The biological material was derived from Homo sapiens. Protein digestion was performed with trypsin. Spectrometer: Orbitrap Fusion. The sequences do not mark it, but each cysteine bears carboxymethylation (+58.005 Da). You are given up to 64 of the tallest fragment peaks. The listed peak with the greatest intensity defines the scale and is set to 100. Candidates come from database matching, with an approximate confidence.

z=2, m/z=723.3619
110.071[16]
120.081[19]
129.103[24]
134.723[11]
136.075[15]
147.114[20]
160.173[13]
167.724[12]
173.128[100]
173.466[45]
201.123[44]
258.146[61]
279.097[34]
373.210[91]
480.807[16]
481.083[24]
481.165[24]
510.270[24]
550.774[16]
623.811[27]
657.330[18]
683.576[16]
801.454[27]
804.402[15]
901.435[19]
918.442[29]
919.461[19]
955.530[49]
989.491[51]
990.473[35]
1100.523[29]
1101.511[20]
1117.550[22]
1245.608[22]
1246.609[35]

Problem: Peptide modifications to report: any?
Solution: No, none to report.

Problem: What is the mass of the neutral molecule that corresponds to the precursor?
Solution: (m/z − 1.00728) × 2 = 1444.709 Da.

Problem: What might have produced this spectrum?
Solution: SLGAQANFFHPEK
Est. probability: 99%
Next best: nothing close

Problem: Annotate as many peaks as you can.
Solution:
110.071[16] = imm(H)
120.081[19] = imm(F)
129.103[24] = y1-H2O
134.723[11] = unknown
136.075[15] = unknown
147.114[20] = y1
160.173[13] = unknown
167.724[12] = unknown
173.128[100] = a2
173.466[45] = unknown
201.123[44] = b2
258.146[61] = b3
279.097[34] = unknown
373.210[91] = y3
480.807[16] = unknown
481.083[24] = unknown
481.165[24] = unknown
510.270[24] = y4
550.774[16] = unknown
623.811[27] = unknown
657.330[18] = y5
683.576[16] = unknown
801.454[27] = unknown
804.402[15] = y6
901.435[19] = y7-NH3
918.442[29] = y7
919.461[19] = unknown
955.530[49] = unknown
989.491[51] = y8
990.473[35] = unknown
1100.523[29] = y9-NH3
1101.511[20] = unknown
1117.550[22] = y9
1245.608[22] = y11
1246.609[35] = unknown